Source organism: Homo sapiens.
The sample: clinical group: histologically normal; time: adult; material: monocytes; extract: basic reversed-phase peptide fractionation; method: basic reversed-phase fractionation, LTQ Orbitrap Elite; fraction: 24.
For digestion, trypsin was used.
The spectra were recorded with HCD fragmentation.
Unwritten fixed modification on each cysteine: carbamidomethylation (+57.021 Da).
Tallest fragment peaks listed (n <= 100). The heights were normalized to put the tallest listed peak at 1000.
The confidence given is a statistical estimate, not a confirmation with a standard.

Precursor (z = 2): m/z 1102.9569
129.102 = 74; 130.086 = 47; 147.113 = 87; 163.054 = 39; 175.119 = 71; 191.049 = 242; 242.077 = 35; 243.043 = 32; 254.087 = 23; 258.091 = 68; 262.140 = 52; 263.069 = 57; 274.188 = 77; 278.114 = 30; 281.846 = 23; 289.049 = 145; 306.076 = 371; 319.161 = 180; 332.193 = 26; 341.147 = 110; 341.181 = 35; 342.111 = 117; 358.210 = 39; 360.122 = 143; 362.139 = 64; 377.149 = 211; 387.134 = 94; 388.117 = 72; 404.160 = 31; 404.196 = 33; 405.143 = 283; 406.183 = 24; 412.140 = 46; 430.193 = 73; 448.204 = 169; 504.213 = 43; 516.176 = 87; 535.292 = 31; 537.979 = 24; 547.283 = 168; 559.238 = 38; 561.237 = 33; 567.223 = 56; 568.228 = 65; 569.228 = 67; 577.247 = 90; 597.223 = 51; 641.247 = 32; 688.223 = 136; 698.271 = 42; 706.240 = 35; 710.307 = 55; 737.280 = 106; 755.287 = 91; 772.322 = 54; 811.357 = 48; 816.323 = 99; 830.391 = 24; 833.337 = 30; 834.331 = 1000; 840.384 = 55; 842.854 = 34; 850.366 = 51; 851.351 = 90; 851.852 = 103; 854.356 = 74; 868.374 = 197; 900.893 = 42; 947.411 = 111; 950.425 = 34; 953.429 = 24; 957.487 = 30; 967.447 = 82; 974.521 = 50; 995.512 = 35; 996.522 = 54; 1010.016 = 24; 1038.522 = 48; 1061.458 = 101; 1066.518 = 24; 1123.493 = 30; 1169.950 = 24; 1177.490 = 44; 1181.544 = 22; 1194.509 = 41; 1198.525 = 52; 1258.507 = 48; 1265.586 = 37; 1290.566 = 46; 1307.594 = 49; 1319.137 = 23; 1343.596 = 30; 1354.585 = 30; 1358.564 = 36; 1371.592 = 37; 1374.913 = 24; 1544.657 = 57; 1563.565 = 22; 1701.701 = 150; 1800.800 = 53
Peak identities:
147.113,y1 +K
262.140,y2 +D
319.161,y3 +G
448.204,y4 +E
577.247,y5 +E
737.280,y6 +C
834.331,y7 +P
947.411,y8 +I
1061.458,y9 +N
1198.525,y10 +H
1358.564,y11 +C
772.322,y13(2+) +GQ
1701.701,y15 +GT
851.351,y15(2+)
900.893,y16(2+) +V
950.425,y17(2+) +V
191.049,b1 +[Carbamyl]-M[Oxidation]
306.076,b2 +D
405.143,b3 +V
504.213,b4 +V
561.237,b5 +G
1258.507,b11
1371.592,b12 +I
129.102,y1-H2O
130.086,y1-NH3
430.193,y4-H2O
559.238,y5-H2O
816.323,y7-H2O
842.854,y15-NH3(2+)
242.077,b2-CH4SO
341.147,b3-CH4SO
387.134,b3-H2O
163.054,a1
377.149,a3
258.091,PC internal
412.140,CHN internal
516.176,PCEE internal
688.223,PCEEGD internal
851.852,y15(2+) M+1
Proposed sequence: [Carbamyl]-M[Oxidation]DVVGTGQCHNIPCEEGDK
Confidence in the match: very strong, 99%
Runners-up: -
Molecular formula: C86H137N27O35S3
Calculated monoisotopic mass: 2203.8933 Da
Precursor mass error: +2.7 ppm
Intensity explained: 60%
From protein: Gamma-interferon-inducible protein 16 (IFI16, Q16666)
Position in protein: 343-361